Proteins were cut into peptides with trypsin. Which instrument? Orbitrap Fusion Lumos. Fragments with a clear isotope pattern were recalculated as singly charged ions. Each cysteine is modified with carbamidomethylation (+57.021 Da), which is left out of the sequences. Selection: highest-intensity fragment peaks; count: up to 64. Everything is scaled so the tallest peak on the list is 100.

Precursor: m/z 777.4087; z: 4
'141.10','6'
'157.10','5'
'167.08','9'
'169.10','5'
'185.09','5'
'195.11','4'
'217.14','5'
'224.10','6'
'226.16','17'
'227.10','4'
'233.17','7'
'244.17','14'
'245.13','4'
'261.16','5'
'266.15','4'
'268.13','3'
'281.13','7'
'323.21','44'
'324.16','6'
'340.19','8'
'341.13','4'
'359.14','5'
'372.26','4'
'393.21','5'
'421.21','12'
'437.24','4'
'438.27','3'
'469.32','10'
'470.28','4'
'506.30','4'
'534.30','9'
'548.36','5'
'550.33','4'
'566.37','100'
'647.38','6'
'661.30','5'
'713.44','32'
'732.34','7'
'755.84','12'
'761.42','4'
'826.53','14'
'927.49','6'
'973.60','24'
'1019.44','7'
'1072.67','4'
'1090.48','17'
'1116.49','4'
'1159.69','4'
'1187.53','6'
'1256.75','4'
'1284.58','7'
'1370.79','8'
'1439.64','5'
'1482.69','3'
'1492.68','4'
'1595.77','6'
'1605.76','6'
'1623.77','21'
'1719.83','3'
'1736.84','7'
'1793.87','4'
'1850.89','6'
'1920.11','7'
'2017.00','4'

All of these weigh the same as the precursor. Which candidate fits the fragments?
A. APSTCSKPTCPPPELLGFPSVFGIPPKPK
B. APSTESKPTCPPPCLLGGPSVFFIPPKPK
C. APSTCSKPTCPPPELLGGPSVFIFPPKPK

Choose C, APSTCSKPTCPPPELLGGPSVFIFPPKPK.

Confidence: high, 99%
Marked peaks:
141.10: a2
157.10: internal PS-28
167.08: internal PS-18
169.10: b2
185.09: internal PS
195.11: internal PP
217.14: internal FP-28
226.16: y2-18
227.10: internal PE
233.17: internal FI-28
244.17: y2
245.13: internal FP
261.16: internal FI
323.21: internal PPK
324.16: internal PPE
341.13: internal PTC-18
359.14: internal PTC
372.26: y3
421.21: internal PPPE
437.24: internal PPEL
469.32: y4
470.28: internal FPPK
534.30: internal PPPEL
550.33: internal PPELL
566.37: y5
647.38: internal PPPELL
661.30: internal PSTCSK
713.44: y6
732.34: b7
755.84: b14(2+)
826.53: y7
973.60: y8
1072.67: y9
1090.48: b10
1159.69: y10
1187.53: b11
1256.75: y11
1284.58: b12
1370.79: y13
1492.68: b14-18
1595.77: a15
1605.76: b15-18
1623.77: b15
1719.83: b16-17
1736.84: b16
1793.87: b17
1850.89: b18
1920.11: y18